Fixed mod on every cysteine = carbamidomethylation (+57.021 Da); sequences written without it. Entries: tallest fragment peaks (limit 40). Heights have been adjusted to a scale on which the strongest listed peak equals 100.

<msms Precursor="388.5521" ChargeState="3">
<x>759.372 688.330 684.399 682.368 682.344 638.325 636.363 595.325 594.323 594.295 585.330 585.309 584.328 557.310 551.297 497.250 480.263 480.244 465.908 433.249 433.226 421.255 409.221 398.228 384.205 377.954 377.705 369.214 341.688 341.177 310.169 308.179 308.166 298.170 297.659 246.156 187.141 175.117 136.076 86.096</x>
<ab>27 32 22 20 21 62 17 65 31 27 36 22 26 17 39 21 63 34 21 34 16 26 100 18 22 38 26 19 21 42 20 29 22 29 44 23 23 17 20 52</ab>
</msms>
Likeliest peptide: TLTPISAAYAR, probability 99%
Mods: none
Error: -0.1 ppm
Bond coverage: 6 of 10
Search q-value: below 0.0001
Protein match: Bifunctional purine biosynthesis protein ATIC (ATIC, P31939)
Species: Homo sapiens
Measured neutral mass: 1162.634 Da
Residues whose order the peaks leave open: T1-I5
Labelled peaks: 409.22 (y3), 480.26 (y4), 638.33 (y6), 86.10 (immonium L/I), 551.30 (y5), 187.14 (a2), 246.16 (y2), 684.40 (b7), 136.08 (immonium Y), 369.21 (int PISA), 175.12 (y1)

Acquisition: Species sampled: Homo sapiens. Sample conditions: material: induced pluripotent stem cells; strain: 32R1-P32. Protease: trypsin. The instrument was TripleTOF 5600.